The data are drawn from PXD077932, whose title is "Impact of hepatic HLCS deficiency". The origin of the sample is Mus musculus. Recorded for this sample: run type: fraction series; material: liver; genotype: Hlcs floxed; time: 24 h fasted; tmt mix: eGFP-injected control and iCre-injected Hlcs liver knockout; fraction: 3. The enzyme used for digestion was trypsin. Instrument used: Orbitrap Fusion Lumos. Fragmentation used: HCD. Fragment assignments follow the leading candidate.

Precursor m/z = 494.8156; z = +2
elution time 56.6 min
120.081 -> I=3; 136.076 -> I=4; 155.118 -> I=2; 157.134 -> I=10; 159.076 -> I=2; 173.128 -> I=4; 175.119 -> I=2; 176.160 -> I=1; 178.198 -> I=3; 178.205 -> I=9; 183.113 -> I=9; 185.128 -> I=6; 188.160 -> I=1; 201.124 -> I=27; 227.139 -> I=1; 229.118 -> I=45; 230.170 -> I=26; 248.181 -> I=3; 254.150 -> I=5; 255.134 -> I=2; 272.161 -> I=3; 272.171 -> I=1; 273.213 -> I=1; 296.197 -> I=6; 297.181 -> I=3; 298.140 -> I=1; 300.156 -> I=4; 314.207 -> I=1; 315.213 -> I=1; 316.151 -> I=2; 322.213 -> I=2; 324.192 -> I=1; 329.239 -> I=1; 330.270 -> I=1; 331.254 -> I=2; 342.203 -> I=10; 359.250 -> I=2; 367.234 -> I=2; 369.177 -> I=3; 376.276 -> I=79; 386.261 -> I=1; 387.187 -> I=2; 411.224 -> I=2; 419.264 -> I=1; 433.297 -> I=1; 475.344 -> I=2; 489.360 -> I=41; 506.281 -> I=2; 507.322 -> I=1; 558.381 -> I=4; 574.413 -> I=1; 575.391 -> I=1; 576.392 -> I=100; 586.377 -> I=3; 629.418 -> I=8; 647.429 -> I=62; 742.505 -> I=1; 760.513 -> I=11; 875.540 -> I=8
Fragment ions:
ion	m/z
int. LA-CO	157.134
int. AS	159.076
int. LA	185.128
a2	201.124
b2	229.118
intact tag	230.170
int. LAS-H2O	254.150
int. LAS	272.161
int. DLA	300.156
a3	314.207
y4-H2O^2	315.213
b3-H2O	324.192
b3	342.203
y1-NH3	359.250
y1	376.276
int. DLAS	387.187
y2	489.360
y3-H2O	558.381
y3	576.392
y4-H2O	629.418
y4	647.429
y5-H2O	742.505
y5	760.513
y6	875.540
Best match: LDLASLK(tmt)
Confidence in the match: confident, 99%
Mods: a TMT 6/10/11-plex tag on K7
Molecular formula: C42[13C]4H82N9[15N]O13
Calculated monoisotopic mass: 987.6167 Da
Mass error: -0.1 ppm
Intensity explained: 85%
Cleavages seen: 6 of 6
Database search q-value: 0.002
Protein match: Retinol dehydrogenase 13 (Rdh13, Q8CEE7)